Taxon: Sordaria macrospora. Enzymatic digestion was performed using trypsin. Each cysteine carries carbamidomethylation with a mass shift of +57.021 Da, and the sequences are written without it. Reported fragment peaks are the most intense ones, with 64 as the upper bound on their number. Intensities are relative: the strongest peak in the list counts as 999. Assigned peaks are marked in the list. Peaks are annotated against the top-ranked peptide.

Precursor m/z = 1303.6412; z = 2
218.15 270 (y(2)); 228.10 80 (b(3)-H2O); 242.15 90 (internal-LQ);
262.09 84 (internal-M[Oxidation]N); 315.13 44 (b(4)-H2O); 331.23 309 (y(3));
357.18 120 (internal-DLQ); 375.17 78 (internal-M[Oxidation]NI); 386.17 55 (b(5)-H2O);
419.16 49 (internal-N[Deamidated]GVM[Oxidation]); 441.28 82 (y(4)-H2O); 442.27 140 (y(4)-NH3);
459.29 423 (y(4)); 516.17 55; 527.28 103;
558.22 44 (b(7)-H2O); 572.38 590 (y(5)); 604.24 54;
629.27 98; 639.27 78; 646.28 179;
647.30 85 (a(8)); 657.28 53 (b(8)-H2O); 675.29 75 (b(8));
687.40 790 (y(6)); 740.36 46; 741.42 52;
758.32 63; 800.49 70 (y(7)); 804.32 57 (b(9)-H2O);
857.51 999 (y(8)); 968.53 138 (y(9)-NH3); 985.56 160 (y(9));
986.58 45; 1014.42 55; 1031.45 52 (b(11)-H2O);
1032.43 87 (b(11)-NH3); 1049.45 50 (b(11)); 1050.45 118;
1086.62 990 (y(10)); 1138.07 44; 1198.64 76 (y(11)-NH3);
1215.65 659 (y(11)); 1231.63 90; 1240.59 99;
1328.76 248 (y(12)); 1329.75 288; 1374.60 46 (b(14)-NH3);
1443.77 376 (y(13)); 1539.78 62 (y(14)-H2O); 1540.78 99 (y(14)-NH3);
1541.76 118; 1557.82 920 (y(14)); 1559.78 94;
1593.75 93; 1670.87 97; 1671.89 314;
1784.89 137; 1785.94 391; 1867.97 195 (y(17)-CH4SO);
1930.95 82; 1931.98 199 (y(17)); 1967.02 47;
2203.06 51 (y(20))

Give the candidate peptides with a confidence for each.
1) ASSSAN[Deamidated]GVM[Oxidation]NINDLETQGIDLQIAK	fairly confident, 95%

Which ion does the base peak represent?
The peak at m/z 857.51 belongs to y(8), i.e. the last 8 residues (GIDLQIAK), charge 1+.